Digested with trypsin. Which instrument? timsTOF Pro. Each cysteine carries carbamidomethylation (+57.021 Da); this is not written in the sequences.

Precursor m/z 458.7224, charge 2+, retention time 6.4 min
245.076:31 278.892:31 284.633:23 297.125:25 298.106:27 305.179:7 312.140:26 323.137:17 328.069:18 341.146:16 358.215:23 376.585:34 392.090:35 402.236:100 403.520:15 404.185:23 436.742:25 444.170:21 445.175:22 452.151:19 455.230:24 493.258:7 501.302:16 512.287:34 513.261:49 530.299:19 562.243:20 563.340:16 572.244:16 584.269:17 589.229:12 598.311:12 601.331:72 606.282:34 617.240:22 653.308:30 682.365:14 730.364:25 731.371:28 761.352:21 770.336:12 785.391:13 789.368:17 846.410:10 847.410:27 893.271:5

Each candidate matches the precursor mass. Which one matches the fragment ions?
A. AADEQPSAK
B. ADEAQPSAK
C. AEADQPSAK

Final answer: B, ADEAQPSAK. Counting the matched b and y ions gives 4 for A, 6 for B and 4 for C.

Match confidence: firm
Peak annotations: 298.106 b3-18; 305.179 y3; 402.236 y4; 444.170 internal-DEAQ; 512.287 y5-18; 513.261 y5-17; 530.299 y5; 601.331 y6; 730.364 y7; 770.336 b8